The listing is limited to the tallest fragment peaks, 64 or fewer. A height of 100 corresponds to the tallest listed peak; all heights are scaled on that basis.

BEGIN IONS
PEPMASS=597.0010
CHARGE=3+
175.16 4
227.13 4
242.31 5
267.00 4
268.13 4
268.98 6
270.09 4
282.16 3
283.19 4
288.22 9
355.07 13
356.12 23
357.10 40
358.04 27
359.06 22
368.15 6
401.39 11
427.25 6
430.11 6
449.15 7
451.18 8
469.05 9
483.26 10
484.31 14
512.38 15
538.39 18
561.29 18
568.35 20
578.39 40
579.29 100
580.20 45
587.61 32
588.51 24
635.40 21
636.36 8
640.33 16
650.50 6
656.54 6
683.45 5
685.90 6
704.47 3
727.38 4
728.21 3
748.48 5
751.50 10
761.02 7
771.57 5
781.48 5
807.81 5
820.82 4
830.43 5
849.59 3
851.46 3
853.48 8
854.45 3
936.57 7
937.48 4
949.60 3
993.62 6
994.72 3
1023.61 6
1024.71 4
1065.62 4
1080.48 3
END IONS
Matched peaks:
175.16: y1 +R
288.22: y2 +L
401.39: y3 +I
635.40: y5 +SM(ox)
748.48: y6 +I
849.59: y7 +T
936.57: y8 +S
469.05: y8++
853.48: b7
427.25: b7++
1023.61: b9-H2O
512.38: b9-H2O++
242.31: a2
751.50: b13++ or y13-H2O++
636.36: y5 iso1
854.45: b7 iso1
937.48: y8 iso1
1024.71: b9-H2O iso1
Possible identities:
1. (cam)-VLINDQLSTISM(ox)ILR (prob. 0.55)
2. VLIND(cam)QLSTISM(ox)ILR (prob. 0.05)
3. another sequence or form (prob. 0.40)
Measured neutral mass: 1787.981 Da

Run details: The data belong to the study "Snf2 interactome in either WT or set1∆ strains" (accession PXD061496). Species of origin: Saccharomyces cerevisiae. Recorded for this sample: material: Snf2-GFP affinity purification; extract: GFP nanobody pull-down, in-gel trypsin digest. Digested with trypsin. Spectrometer: Orbitrap Fusion. Expect fragment mass errors of up to 0.5 m/z.